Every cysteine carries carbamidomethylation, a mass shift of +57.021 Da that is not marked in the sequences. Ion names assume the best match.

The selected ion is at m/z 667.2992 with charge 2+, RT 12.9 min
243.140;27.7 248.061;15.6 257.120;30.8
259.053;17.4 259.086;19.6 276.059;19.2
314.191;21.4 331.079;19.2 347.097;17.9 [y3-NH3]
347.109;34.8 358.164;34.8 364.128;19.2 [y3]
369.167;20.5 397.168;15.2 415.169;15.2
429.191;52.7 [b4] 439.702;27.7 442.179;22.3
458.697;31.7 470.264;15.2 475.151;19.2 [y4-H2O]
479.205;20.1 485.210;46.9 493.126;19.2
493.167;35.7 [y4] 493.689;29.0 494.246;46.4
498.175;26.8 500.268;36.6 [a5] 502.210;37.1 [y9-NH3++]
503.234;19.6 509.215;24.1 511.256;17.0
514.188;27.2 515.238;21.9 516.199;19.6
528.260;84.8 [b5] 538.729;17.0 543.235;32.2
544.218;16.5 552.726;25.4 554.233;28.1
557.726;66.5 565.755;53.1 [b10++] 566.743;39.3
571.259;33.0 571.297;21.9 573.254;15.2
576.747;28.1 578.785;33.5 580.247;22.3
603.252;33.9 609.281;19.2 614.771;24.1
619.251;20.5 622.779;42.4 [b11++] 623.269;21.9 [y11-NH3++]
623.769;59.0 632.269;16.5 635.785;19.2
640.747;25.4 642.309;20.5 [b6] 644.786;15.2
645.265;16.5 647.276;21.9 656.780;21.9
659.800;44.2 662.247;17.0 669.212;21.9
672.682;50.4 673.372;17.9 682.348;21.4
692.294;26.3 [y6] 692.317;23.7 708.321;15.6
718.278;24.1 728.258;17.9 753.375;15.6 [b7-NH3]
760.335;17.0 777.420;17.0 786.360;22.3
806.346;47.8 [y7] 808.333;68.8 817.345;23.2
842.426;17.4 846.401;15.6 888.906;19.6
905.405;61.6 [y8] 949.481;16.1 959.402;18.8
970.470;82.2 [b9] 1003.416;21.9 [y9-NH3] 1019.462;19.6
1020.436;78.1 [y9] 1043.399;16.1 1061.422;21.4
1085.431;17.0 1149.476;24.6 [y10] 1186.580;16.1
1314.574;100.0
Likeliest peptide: ALEDVNKAECNA
Conf.: 99%
Molecular formula: C53H88N16O22S
Calculated monoisotopic mass: 1332.5980 Da
Precursor mass error: -10.6 ppm
Explained intensity: 28%
Precursor neutral mass: 1332.584 Da
Peptide ends: one end was not made by the enzyme
Order taken from the database: A1-L2, K7-A8

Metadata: Peptides were produced with trypsin as the protease.